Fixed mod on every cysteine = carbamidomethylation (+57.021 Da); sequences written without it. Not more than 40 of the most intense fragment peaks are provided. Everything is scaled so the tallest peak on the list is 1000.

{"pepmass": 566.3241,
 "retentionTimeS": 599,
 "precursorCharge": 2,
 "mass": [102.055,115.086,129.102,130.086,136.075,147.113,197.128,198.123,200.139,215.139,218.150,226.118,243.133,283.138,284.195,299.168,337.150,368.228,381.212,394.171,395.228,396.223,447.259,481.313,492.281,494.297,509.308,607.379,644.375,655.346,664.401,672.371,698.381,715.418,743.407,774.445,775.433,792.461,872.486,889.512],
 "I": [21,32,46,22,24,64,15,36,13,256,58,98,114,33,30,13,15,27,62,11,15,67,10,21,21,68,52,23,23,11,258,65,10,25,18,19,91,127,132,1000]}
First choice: LEPQGLLYAK (0.99)
Mods: none | Molecular formula: C53H86N12O15 | Theoretical neutral mass: 1130.6336 Da | Mass error: +0.1 ppm | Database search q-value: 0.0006 | Observed mass: 1130.634 Da | Order taken from the database: L1-E2
Fragment matches: y1 (147.113) | y2 (218.150) | y3 (381.212) | y4 (494.297) | y5 (607.379) | y6 (664.401) | y7 (792.461) | y8 (889.512) | b2 (243.133) | y1-H2O (129.102) | y1-NH3 (130.086) | y2-H2O (200.139) | y7-NH3 (775.433) | y8-NH3 (872.486) | a2 (215.139) | int. PQ-CO (198.123) | int. PQ (226.118) | int. PQG (283.138) | int. GLL (284.195) | int. PQGL (396.223) | int. GLLY (447.259) | int. PQGLL (509.308) | int. PQGLLY (672.371) | E immonium (102.055) | Y immonium (136.075)

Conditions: The protein sample was treated with trypsin for digestion. Which instrument? Orbitrap Fusion Lumos.